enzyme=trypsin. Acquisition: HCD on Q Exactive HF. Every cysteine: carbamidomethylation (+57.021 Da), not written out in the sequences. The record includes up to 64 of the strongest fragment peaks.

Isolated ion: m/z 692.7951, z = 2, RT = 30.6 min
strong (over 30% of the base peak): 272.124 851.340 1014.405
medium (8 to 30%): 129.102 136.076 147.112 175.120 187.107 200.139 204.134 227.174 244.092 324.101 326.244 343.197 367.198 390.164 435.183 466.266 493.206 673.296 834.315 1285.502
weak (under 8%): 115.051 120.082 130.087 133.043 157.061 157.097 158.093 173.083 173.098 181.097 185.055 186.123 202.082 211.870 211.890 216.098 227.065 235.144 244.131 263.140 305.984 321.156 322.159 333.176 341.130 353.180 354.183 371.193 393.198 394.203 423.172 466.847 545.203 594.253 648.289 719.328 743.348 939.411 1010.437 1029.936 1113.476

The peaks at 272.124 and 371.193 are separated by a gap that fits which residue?
The observed gap, 99.069, agrees with the residue mass of valine (V), 99.068.

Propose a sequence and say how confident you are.
VGDVYCPTCGEK
How sure: 98%

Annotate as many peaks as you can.
| m/z | ion |
|---|---|
| 129.102 | a2 |
| 130.087 | y1-NH3 |
| 133.043 | imm. C(cam) |
| 136.076 | imm. Y |
| 147.112 | y1 |
| 157.097 | b2 |
| 235.144 | internal VY-CO |
| 244.131 | a3 |
| 263.140 | internal VY |
| 272.124 | b3 |
| 324.101 | internal YC |
| 333.176 | y3 |
| 343.197 | a4 |
| 353.180 | b4-H2O |
| 371.193 | b4 |
| 423.172 | internal VYC |
| 493.206 | y4 |
| 545.203 | internal PTCGE |
| 594.253 | y5 |
| 673.296 | y6-H2O |
| 834.315 | y7-NH3 |
| 851.340 | y7 |
| 1014.405 | y8 |
| 1113.476 | y9 |
| 1285.502 | y11 |

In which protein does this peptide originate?
UvrABC system protein A (uvrA, Q180Q9), residues 116 to 127.